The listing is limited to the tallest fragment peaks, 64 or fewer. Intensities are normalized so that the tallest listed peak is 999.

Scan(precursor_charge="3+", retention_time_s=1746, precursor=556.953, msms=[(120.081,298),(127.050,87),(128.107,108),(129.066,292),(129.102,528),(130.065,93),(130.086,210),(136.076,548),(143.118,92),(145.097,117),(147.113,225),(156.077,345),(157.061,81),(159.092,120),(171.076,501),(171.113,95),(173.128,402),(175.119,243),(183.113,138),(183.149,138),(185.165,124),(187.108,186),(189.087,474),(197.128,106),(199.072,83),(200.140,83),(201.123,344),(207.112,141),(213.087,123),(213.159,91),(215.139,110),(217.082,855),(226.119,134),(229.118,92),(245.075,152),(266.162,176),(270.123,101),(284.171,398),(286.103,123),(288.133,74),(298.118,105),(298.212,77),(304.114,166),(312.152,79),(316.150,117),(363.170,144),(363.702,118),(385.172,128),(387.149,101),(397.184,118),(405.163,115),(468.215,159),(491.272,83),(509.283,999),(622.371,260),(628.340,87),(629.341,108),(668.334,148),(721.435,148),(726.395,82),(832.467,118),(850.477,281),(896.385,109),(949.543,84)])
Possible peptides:
1) TDVTSDTVEVLPQHK | 0.99
Modifications: none | Elemental formula: C71H117N19O27 | Calculated mass: 1667.8366 Da | Intensity explained: 43% | Cleavages seen: 9 of 14 | Protein's organism: Mus musculus | Neutral mass: 1667.837 Da | Cleavage: one end was not made by the enzyme
Identified fragments: y4 509.28 | b2 217.08 | y1-H2O 129.10 | a2 189.09 | y2 284.17 | y7 850.48 | y5 622.37 | y1 147.11 | y1-NH3 130.09 | y2-H2O 266.16 | int(TSD) 304.11 | y6 721.44 | int(TSD-H2O) 286.10 | y7-H2O 832.47 | b3 316.15 | int(TSDT) 405.16 | y8 949.54 | b2-H2O 199.07 | y4-H2O 491.27

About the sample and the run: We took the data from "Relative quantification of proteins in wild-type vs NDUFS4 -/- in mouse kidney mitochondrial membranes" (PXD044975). The origin of the sample is Mus musculus. Digestion was done with trypsin. MS instrument: Q Exactive HF | fragmentation: HCD.